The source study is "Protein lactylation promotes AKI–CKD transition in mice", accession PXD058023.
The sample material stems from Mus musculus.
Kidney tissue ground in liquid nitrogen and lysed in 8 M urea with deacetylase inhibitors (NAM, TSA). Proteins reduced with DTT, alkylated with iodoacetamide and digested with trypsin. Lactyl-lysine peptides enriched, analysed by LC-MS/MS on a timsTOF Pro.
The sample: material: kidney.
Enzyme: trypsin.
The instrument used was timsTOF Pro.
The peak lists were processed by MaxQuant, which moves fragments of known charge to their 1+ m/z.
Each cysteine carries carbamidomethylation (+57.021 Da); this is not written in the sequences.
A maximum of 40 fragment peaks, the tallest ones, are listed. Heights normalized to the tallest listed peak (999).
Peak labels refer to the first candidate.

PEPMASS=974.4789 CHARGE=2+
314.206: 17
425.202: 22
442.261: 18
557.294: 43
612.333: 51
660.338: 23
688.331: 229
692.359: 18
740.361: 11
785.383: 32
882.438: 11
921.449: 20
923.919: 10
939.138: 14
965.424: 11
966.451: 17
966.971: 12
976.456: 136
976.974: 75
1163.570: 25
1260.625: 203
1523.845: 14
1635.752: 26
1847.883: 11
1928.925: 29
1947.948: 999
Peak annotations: y3 +DYK (425.202); y6 +GPI (692.359); y11 (1163.570); y12 +P (1260.625); b2 +VK[hydroxyisobutyryl] (314.206); b3 +Q (442.261); b4 +D (557.294); b5 +M (688.331); b6 +P (785.383); b7 +P (882.438); a5 (660.338); p (1947.948)
Possible sequences:
1) VK[hydroxyisobutyryl]QDMPPPGGYGPIDYK, 85%
Chemical formula: C89H134N20O27S
Share of listed intensity explained: 79%
Bond coverage: 8 of 16
Protein match: NADH dehydrogenase [ubiquinone] 1 alpha subcomplex subunit 13 (Ndufa13, Q9ERS2)
Taxon: Mus musculus